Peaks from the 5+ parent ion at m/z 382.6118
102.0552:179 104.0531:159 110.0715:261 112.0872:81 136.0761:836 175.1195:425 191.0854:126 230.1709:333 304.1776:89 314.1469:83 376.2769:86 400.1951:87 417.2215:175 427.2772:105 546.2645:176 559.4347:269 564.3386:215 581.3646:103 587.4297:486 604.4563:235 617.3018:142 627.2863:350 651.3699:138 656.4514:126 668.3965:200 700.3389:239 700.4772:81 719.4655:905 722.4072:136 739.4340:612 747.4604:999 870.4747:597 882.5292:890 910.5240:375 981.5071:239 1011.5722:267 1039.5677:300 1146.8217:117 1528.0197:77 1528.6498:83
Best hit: [TMT6plex]-K[TMT6plex]C[Carbamidomethyl]YEMASHLRR, probability 0.99
Chemical formula: C76[13C]8H139N23[15N]2O21S2; Theoretical neutral mass: 1908.0228 Da; Precursor mass error: -0.1 ppm; Share of listed intensity explained: 80%; Backbone bonds with an ion: 8 of 10; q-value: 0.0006; Protein: Profilin-1 (PFN1, P07737); Protein's organism: Homo sapiens; Neutral mass: 1908.023 Da
What each peak is:
102.0552 179 imm E
104.0531 159 imm M
110.0715 261 imm H
112.0872 81 imm R-NH3
136.0761 836 imm Y
175.1195 425 y1
191.0854 126 ?
230.1709 333 cleaved tag
304.1776 89 ?
314.1469 83 ?
376.2769 86 ?
400.1951 87 ?
417.2215 175 ?
427.2772 105 y3-NH3
546.2645 176 ?
559.4347 269 a1
564.3386 215 y4-NH3
581.3646 103 y4
587.4297 486 b1
604.4563 235 ?
617.3018 142 ?
627.2863 350 ?
651.3699 138 y5-NH3
656.4514 126 ?
668.3965 200 y5
700.3389 239 ?
700.4772 81 ?
719.4655 905 a2
722.4072 136 y6-NH3
739.4340 612 y6
747.4604 999 b2
870.4747 597 y7
882.5292 890 a3
910.5240 375 b3
981.5071 239 y8-H2O
1011.5722 267 a4
1039.5677 300 b4
1146.8217 117 ?
1528.0197 77 ?
1528.6498 83 ?

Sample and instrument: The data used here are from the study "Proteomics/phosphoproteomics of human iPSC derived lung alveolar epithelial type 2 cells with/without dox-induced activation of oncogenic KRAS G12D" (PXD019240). The sample originates from Homo sapiens. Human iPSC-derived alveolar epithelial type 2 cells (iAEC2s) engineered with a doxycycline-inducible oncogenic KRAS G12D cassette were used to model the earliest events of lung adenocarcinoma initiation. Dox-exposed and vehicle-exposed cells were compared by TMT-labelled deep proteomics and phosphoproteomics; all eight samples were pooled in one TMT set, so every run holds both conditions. The sample: strain: iPSC line with NKX2-1 GFP and SFTPC tdTomato reporters; material: iPSC-derived alveolar epithelial type 2 cells; genotype: doxycycline-inducible KRAS G12D in AAVS1; extract: whole proteome; tmt mix: doxycycline vs vehicle. The enzyme used for digestion was trypsin. Which instrument? Q Exactive HF-X. Note that fragments of known charge are reported as if singly charged.